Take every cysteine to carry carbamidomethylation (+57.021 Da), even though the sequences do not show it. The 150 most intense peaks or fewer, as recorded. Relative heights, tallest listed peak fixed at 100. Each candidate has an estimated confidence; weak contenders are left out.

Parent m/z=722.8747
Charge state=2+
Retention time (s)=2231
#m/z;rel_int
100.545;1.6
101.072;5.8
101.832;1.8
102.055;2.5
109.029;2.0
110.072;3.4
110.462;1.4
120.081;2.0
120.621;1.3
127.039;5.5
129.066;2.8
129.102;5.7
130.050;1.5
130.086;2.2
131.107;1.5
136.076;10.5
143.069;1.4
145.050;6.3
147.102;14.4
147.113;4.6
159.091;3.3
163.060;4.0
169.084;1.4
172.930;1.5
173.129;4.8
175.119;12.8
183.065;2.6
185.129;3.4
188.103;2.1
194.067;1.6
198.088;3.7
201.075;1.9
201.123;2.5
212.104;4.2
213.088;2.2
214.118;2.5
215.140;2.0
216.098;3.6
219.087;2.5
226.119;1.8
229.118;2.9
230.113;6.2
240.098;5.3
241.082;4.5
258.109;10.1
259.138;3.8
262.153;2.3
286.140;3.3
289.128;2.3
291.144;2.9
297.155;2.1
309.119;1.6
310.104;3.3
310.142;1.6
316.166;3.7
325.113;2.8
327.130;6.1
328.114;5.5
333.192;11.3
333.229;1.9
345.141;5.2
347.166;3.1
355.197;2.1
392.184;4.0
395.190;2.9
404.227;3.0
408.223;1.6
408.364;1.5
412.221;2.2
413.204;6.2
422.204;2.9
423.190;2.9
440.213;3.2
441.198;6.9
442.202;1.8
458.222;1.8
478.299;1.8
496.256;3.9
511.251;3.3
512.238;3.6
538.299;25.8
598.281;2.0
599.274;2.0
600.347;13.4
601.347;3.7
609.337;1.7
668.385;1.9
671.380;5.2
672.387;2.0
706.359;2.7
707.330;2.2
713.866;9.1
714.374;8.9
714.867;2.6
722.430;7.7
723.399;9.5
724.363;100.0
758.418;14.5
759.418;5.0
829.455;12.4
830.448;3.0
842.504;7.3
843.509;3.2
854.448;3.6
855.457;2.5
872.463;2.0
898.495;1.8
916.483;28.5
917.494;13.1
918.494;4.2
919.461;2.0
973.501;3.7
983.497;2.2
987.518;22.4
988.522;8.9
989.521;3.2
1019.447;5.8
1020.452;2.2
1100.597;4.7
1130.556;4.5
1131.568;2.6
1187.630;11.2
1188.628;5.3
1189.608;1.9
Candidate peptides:
1. QESLASASAPVAASR (99%)
Precursor error: +2.1 ppm; Source protein: Uncharacterized protein (CHLRE_16g682850v5, A0A2K3CUY1); Position in protein: 576-590; Residues whose order the peaks leave open: Q1-E2, P10-V11
Ions assigned: 101.072 = a1, 102.055 = E immonium, 173.129 = internal SL-CO, 175.119 = y1, 185.129 = internal LA, 201.123 = internal SL, 230.113 = a2, 240.098 = b2-H2O, 241.082 = b2-NH3, 258.109 = b2, 262.153 = y2, 316.166 = y3-NH3, 327.130 = b3-H2O, 328.114 = b3-NH3, 333.192 = y3, 345.141 = b3, 355.197 = internal SAPV, 404.227 = y4, 440.213 = b4-H2O, 441.198 = b4-NH3, 442.202 = b4-NH3 M+1, 458.222 = b4, 511.251 = b5-H2O, 512.238 = b5-NH3, 598.281 = b6-H2O, 599.274 = b6-NH3, 600.347 = y6, 601.347 = y6 M+1, 671.380 = y7, 672.387 = y7 M+1, 713.866 = parent-H2O++, 714.374 = parent-H2O++ M+1, 758.418 = y8, 759.418 = y8 M+1, 829.455 = y9, 916.483 = y10, 917.494 = y10 M+1, 918.494 = y10 M+2, 987.518 = y11, 988.522 = y11 M+1, 989.521 = y11 M+2, 1100.597 = y12, 1187.630 = y13, 1188.628 = y13 M+1

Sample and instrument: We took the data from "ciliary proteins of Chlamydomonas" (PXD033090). Sample source (organism): Chlamydomonas reinhardtii. Cilia isolated by pH shock deciliation and sucrose gradient; RIPA lysis, acetone precipitation, reduction/alkylation, trypsin digestion in SDC; nano-LC C18 (EASY-nLC1200) on Q Exactive HF-X, DDA top 20 HCD; label-free quantification. Cleavage enzyme: trypsin. Fragment ions were generated by HCD.